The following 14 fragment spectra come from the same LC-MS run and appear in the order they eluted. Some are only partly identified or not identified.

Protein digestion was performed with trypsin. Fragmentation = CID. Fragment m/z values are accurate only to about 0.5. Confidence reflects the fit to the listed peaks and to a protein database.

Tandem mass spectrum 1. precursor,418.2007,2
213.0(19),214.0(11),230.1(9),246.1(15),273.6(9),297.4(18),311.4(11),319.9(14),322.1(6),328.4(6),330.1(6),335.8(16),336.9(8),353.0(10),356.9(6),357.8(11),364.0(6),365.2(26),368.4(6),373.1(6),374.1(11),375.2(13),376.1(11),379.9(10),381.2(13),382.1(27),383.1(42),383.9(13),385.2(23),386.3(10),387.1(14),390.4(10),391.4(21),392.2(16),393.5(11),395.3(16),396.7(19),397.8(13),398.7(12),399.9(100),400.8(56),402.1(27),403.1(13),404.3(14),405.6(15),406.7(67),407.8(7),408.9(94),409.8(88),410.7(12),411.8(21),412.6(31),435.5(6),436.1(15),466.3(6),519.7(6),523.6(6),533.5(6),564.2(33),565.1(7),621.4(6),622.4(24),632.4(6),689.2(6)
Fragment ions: no ion series assigned
Candidate sequences: not identified
Measured neutral mass: 834.387 Da

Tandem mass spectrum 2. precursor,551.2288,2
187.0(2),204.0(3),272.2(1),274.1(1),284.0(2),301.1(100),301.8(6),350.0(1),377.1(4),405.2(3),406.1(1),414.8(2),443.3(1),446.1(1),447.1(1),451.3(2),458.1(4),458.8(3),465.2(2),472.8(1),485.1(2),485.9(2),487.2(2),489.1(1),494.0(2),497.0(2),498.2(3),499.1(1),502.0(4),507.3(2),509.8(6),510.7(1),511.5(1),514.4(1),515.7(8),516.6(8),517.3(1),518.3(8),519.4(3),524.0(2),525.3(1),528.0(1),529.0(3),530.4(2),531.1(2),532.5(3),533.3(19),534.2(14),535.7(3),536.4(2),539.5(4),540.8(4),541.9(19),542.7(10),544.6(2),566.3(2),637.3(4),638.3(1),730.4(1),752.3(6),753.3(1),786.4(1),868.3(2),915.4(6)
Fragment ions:
566.3  y5
637.3  y6
752.3  y7
915.4  y8
458.1  y8²⁺
515.7  y9²⁺
187.0  b2
465.2  b4
518.3  b5-H2O
541.9  precursor-H2O²⁺
519.4  b5-H2O+i
638.3  y6+i
753.3  y7+i
Candidate sequences:
- ADYDAC[Carbamidomethyl]TASK | 0.95
Chemical formula: C44H68N12O19S
Precursor mass error: -1.3 ppm
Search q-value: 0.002
Measured neutral mass: 1100.443 Da
Order not fixed by the main ion series: C6-K10

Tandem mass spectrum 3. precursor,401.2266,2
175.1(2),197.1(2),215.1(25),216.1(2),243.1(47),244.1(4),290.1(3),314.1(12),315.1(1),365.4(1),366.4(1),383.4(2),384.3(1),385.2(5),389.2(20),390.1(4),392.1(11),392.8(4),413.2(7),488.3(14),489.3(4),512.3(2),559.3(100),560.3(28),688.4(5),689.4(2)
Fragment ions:
175.1  y1
290.1  y2
389.2  y3
488.3  y4
559.3  y5
688.4  y6
243.1  b2
314.1  b3
413.2  b4
512.3  b5
215.1  a2
385.2  a4
392.1  precursor-H2O²⁺
390.1  y3+i
489.3  y4+i
560.3  y5+i
689.4  y6+i
Candidate sequences:
- LEAVVDR | 0.95
Chemical formula: C34H60N10O12
Precursor mass error: -0.7 ppm
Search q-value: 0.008
Measured neutral mass: 800.439 Da
Order not fixed by the main ion series: none

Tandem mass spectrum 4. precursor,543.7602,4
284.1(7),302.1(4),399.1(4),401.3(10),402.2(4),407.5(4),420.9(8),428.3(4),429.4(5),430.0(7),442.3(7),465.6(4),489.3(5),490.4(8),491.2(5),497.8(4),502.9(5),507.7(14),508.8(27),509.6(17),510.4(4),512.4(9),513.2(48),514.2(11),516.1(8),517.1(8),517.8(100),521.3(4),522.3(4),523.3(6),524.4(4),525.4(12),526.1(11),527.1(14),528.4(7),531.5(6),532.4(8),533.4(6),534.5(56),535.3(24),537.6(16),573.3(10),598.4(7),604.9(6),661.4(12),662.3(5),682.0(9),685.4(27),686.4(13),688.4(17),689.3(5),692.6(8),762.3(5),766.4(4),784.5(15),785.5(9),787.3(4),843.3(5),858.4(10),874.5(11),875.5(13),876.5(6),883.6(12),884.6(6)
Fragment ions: no ion series assigned
Candidate sequences: no peptide assigned
Measured neutral mass: 2171.012 Da

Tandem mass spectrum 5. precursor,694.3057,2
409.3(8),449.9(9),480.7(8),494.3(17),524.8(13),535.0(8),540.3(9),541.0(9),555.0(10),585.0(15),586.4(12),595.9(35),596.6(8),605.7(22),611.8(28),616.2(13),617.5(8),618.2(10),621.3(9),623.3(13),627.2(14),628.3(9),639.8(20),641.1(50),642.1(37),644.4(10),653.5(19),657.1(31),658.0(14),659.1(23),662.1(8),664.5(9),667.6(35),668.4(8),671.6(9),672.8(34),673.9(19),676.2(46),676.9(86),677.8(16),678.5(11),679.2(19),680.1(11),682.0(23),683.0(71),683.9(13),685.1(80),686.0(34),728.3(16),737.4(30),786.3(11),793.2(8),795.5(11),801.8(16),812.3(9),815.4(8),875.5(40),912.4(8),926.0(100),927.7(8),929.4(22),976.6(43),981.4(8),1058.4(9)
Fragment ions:
409.3  y3
540.3  y4
627.2  y5
728.3  y6
815.4  y7
929.4  y8
1058.4  y9
586.4  y10²⁺
912.4  y8-NH3
685.1  precursor-H2O²⁺
Candidate sequences:
- ESLENSTSMFDK | 0.98
Chemical formula: C57H90N14O24S
Precursor mass error: -0.3 ppm
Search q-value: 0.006
Measured neutral mass: 1386.597 Da
Order not fixed by the main ion series: E1-S2, F10-K12

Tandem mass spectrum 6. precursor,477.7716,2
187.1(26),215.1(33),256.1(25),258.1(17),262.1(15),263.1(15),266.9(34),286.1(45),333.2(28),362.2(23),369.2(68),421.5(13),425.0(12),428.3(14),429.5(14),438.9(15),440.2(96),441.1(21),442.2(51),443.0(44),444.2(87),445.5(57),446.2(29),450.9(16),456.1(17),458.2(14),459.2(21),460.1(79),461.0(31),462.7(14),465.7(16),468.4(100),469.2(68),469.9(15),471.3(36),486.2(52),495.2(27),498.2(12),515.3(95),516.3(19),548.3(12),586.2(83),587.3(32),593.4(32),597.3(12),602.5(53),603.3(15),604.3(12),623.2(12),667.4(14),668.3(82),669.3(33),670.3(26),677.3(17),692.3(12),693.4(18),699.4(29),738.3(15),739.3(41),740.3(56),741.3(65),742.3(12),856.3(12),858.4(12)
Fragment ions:
262.1  y2
515.3  y5
258.1  y5²⁺
586.2  y6
699.4  y7
421.5  y9²⁺
256.1  b3
369.2  b4
440.2  b5
693.4  b8
468.4  precursor-H2O²⁺
441.1  b5+i
516.3  y5+i
587.3  y6+i
Candidate sequences:
- [Acetyl]-AAALAPGVSR | 0.70
Measured neutral mass: 953.529 Da

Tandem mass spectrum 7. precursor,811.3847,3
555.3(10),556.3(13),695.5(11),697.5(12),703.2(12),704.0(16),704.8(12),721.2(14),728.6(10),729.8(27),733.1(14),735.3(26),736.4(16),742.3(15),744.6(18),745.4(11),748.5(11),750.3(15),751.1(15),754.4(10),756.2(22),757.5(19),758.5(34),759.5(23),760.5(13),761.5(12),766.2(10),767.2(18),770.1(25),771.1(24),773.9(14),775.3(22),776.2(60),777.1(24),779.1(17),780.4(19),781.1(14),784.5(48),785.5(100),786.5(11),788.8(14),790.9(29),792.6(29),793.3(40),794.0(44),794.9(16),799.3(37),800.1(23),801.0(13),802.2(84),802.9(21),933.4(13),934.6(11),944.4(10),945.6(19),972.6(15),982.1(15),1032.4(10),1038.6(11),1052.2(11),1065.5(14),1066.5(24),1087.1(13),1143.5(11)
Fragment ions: no ion series assigned
Candidate sequences: not identified
Measured neutral mass: 2431.132 Da

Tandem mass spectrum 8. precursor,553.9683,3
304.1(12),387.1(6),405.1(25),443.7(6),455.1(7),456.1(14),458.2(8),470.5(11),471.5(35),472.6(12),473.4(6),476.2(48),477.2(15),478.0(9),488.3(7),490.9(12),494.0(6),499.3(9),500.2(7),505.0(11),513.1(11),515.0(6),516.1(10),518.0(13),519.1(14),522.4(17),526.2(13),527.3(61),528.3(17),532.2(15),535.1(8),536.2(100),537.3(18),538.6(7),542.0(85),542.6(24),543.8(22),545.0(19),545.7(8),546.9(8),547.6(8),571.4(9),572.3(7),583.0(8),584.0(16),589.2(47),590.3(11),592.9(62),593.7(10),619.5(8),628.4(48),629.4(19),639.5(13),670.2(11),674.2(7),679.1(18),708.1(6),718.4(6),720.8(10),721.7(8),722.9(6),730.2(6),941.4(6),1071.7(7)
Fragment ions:
304.1  y2
405.1  y3
476.2  y4
589.2  y5
516.1  y9²⁺
1071.7  b10
536.2  b10²⁺
592.9  b11²⁺
628.4  b12²⁺
387.1  y3-H2O
458.2  y4-H2O
513.1  b5-NH3
941.4  b9-NH3
527.3  b10-H2O²⁺
584.0  b11-H2O²⁺
619.5  b12-H2O²⁺
679.1  b13²⁺ or y12²⁺
477.2  y4+i
590.3  y5+i
Candidate sequences:
- SNTVQVLESLLATER | 0.98
Chemical formula: C70H122N20O26
Precursor mass error: -0.5 ppm
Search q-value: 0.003
Measured neutral mass: 1658.883 Da
Order not fixed by the main ion series: S1-V6, L7-L10, E14-R15

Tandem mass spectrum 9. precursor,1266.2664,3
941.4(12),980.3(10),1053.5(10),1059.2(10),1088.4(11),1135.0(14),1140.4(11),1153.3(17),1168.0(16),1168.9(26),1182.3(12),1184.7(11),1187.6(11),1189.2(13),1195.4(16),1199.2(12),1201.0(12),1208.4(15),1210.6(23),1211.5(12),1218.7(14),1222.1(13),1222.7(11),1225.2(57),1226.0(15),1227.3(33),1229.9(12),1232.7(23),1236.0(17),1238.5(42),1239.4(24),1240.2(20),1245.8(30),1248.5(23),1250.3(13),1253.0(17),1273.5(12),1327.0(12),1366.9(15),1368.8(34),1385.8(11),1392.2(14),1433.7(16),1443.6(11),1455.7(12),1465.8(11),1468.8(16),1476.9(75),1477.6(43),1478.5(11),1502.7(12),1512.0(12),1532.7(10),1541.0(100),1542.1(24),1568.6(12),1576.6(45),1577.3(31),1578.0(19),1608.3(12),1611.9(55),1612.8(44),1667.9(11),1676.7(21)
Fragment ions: no ion series assigned
Candidate sequences: no peptide assigned
Measured neutral mass: 3795.777 Da

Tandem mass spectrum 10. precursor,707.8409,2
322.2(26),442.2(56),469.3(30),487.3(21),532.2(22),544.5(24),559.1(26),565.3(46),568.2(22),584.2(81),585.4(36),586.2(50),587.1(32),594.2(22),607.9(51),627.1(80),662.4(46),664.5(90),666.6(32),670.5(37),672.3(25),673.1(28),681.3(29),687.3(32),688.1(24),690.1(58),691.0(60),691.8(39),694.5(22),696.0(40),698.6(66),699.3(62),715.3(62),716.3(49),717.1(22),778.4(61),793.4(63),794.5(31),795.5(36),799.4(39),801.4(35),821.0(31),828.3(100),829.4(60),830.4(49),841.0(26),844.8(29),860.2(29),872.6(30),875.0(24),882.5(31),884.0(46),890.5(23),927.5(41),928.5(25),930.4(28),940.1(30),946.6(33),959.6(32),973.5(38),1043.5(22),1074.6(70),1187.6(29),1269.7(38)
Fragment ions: no ion series assigned
Candidate sequences: none found
Measured neutral mass: 1413.667 Da

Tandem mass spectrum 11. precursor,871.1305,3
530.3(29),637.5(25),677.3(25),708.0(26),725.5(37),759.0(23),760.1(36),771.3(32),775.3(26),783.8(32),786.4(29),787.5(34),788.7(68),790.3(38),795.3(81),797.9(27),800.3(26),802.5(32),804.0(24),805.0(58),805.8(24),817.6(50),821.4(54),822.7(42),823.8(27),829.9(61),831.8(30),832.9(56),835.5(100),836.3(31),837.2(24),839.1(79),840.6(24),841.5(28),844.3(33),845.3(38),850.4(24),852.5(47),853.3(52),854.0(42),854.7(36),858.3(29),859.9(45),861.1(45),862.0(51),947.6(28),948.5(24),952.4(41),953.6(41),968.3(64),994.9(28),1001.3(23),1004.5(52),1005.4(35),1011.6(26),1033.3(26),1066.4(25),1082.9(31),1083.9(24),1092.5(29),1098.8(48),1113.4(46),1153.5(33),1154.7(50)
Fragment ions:
530.3  y4
677.3  y5
947.6  y8
1004.5  y9
845.3  y17²⁺
952.4  y20²⁺
637.5  b8
725.5  b18²⁺
832.9  b21²⁺
968.3  b24²⁺
1154.7  b27²⁺
1005.4  y9+i
Candidate sequences:
- VAVVGGGPAGASAAEALASAGAQAFLLER | 0.70
Measured neutral mass: 2610.370 Da

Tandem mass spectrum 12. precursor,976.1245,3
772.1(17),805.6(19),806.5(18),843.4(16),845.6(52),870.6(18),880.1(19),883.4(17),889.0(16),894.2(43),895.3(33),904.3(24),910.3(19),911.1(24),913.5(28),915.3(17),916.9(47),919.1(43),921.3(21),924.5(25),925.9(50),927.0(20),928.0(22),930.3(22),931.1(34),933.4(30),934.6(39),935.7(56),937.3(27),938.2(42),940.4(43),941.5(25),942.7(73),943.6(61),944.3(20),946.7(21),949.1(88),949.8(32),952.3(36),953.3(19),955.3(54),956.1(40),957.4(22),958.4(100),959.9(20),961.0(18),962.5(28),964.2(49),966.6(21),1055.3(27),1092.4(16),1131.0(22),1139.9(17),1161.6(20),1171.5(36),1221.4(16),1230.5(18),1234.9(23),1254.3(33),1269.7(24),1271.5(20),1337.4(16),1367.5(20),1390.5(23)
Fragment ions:
843.4  y9
1161.6  y23²⁺
1254.3  b25-H2O²⁺ or y25²⁺
Candidate sequences:
- EAAM[Oxidation]DALGNFLSSDNANFQAADLAAAGVR | 0.45
Measured neutral mass: 2925.352 Da

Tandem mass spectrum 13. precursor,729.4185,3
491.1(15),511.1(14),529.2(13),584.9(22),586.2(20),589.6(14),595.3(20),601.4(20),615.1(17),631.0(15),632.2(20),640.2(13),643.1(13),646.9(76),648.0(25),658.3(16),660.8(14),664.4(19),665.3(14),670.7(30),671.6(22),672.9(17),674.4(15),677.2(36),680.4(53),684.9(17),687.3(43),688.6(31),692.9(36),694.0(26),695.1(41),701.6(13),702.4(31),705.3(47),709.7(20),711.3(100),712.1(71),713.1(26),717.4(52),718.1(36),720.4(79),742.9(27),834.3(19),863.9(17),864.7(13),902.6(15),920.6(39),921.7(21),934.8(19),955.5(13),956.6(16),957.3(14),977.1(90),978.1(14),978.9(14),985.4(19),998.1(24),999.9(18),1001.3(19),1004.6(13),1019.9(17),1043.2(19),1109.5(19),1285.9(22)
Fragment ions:
702.4  y6
902.6  y8
1043.2  y19²⁺
643.1  b12²⁺
742.9  b14²⁺
863.9  b16²⁺
920.6  b17²⁺
977.1  b18²⁺
Candidate sequences:
- TITNQMQAIIGISLLEILSK | 0.75
Measured neutral mass: 2185.234 Da

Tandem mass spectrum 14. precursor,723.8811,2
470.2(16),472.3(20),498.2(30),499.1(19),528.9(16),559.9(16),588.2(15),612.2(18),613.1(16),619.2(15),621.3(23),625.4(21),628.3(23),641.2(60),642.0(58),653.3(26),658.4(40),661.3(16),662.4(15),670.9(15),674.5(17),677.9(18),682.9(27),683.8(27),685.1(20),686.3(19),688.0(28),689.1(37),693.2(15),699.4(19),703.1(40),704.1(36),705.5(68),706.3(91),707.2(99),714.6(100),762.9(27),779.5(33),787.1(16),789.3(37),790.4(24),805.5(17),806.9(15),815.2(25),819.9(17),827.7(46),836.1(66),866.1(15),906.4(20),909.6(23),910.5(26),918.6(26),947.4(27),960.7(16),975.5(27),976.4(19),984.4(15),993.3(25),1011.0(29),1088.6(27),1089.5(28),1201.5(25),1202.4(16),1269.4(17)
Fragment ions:
472.3  y4
658.4  y5
805.5  y6
918.6  y7
789.3  b7
975.5  b8
1088.6  b9
947.4  a8
714.6  precursor-H2O²⁺
790.4  b7+i
976.4  b8+i
Candidate sequences:
- [Gln->pyro-Glu]-QSIGC[Carbamidomethyl]LFWLLAR | 0.75
Measured neutral mass: 1445.748 Da